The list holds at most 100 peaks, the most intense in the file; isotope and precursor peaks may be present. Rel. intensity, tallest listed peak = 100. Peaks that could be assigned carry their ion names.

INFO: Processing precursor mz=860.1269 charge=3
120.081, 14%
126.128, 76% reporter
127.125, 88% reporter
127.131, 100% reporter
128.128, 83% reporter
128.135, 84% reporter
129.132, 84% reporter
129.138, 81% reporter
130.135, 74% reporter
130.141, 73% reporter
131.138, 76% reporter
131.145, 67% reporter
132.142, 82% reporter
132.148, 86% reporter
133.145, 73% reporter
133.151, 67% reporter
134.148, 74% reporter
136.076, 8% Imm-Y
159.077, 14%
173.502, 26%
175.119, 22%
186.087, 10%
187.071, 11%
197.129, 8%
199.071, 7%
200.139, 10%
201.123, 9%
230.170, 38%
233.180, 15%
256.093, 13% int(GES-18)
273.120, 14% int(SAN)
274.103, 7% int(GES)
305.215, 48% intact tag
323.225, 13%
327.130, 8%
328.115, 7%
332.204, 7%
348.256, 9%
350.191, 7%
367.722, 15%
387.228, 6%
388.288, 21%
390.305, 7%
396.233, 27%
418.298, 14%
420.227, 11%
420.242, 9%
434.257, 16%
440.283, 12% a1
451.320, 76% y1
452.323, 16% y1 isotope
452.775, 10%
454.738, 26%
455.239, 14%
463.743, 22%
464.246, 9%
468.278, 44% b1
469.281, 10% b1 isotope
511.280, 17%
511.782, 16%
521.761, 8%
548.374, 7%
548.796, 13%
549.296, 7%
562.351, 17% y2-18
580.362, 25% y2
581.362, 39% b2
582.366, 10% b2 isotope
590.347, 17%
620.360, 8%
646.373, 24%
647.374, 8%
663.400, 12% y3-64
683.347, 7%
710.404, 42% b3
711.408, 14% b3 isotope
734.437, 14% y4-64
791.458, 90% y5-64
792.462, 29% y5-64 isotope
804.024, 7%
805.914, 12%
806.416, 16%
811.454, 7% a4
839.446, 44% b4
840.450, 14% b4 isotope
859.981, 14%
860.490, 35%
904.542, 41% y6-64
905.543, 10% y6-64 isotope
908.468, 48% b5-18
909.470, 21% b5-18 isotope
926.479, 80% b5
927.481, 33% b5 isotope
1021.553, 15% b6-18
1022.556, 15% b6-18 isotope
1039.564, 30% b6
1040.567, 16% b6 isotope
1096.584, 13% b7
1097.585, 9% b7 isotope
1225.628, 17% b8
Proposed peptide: [TMTpro]-YIEESIGESANLLGAM[Oxidation]EK[TMTpro]
Estimated confidence: very strong, 99%
Mods: a TMTpro tag on the N-terminus, oxidation on M16 and a TMTpro tag on K18; Chemical formula: C100[13C]14H186N22[15N]4O38S; Monoisotopic mass: 2577.3493 Da; Error: +3.7 ppm; Cleavages seen: 10 of 17; Protein match: Vesicular glutamate transporter 2 (Slc17a6, Q9JI12); Neutral mass: 2577.359 Da; Order not fixed by the main ion series: S9-M16

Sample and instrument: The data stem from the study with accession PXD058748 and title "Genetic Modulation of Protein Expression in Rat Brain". Source species: Rattus norvegicus. Experimental condition: material: whole brain. The digestion used trypsin. Precursors were fragmented using HCD; instrument: Orbitrap Fusion.